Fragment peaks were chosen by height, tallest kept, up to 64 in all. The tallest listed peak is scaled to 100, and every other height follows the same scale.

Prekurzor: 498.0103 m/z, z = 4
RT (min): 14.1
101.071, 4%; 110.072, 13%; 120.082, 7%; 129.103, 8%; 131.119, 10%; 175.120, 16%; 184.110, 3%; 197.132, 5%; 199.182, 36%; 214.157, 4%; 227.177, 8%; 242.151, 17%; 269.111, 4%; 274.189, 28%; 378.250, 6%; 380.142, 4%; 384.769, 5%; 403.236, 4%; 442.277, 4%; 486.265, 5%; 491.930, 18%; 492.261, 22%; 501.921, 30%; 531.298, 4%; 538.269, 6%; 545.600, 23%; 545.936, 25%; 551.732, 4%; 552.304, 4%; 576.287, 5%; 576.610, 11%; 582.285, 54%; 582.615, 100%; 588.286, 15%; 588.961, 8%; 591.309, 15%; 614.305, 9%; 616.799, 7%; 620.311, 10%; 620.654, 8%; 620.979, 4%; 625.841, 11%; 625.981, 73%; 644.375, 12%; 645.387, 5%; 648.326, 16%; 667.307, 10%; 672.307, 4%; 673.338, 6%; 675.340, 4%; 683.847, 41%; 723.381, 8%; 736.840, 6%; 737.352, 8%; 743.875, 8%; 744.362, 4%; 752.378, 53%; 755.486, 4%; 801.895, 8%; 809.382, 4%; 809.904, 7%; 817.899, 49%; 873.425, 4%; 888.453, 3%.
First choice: ILQMHANHREDIQEVR
Estimated confidence: 99%
Mods: none; Mass error: +5.6 ppm; Bond coverage: 13 of 15; Organism: Acididesulfobacillus acetoxydans
Peak annotations: 101.071 is immonium Q, 110.072 is immonium H, 175.120 is y1, 199.182 is a2, 214.157 is int LQ-CO, 227.177 is b2, 242.151 is int LQ, 269.111 is int MH, 274.189 is y2, 403.236 is y3, 501.921 is y12+++, 531.298 is y4, 545.600 is y13+++, 545.936 is y13+++ isotope, 588.286 is y14+++, 591.309 is y9++, 625.981 is y15+++, 644.375 is y5, 648.326 is y10++, 673.338 is b11++, 675.340 is y11-NH3++, 683.847 is y11++, 743.875 is y12-NH3++, 752.378 is y12++, 809.382 is y13-NH3++, 817.899 is y13++, 873.425 is y14-NH3++, 888.453 is y7

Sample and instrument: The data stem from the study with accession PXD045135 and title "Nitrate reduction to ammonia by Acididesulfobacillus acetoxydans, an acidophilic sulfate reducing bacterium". The sample was taken from Acididesulfobacillus acetoxydans. The sample: strain: DSM 29876; material: cells; medium: anoxic basal medium with glycerol and yeast extract; time: mid-exponential phase; treatment: sulfate as electron acceptor (20 mM sulfate). Digestion protease: trypsin. Note that the data were acquired on Orbitrap Exploris 480 with HCD fragmentation.